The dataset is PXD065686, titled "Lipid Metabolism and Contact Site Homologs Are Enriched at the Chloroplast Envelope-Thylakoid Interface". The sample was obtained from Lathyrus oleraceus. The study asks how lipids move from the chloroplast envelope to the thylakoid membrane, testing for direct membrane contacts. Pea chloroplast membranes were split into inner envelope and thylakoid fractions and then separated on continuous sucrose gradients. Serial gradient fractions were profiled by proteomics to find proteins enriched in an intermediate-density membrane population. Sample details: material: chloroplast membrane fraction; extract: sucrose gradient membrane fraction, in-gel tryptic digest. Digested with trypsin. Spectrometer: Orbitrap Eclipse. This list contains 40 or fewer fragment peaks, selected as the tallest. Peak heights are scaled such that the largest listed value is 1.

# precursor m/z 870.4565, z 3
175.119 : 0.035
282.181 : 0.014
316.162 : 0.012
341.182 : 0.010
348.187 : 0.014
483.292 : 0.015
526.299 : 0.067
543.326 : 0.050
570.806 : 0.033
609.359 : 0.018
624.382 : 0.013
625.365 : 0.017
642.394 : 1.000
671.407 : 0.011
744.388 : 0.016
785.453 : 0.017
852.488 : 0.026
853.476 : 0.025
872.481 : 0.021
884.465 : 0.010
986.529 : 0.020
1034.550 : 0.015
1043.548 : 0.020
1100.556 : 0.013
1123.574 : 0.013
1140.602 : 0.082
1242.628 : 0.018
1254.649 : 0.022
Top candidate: TGVTIGGGIQTDAAINPGNSGGPLLNSK [0.90]
Chemical formula: C110H185N33O40
Precursor mass error: +0.8 ppm
Backbone bonds with an ion: 10 of 27
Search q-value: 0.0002
Protein: Protease Do-like 8 (KIW84_011892, A0A9D5BG97)
Protein positions: 277-304
Neutral mass: 2608.348 Da
Stretches of unproven order: T1-D12, P23-L25, N26-K28
Annotation: 1140.602 [y12], 570.806 [y12^2+], 1254.649 [y13], 872.481 [y9], 1043.548 [y11], 986.529 [y10], 1242.628 [b14], 785.453 [y8], 348.187 [y3], 1100.556 [b12], 1123.574 [y12-NH3], 671.407 [y6], 341.182 [b4-H2O]